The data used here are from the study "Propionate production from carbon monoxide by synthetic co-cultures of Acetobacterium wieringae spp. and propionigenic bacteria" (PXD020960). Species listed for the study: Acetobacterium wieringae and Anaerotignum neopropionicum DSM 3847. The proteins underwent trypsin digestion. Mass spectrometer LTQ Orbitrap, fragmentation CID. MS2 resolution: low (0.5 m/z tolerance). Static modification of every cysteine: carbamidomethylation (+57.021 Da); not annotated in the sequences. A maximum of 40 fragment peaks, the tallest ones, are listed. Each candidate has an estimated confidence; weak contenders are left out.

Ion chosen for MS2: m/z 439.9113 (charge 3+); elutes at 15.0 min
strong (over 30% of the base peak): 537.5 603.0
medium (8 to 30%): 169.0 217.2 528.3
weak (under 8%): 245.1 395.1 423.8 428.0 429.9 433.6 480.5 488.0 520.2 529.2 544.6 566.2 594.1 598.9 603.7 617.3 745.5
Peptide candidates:
#1 LMNTIKENNIK, 0.99
Chemical formula: C56H100N16O18S; Error: -0.1 ppm; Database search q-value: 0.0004; Specificity: one end was not made by the enzyme
Assigned peaks:
217.2  a2
245.1  b2
480.5  y8(2+)
528.3  y9-H2O(2+)
537.5  y9(2+)
603.0  y10(2+)
617.3  y5
745.5  y6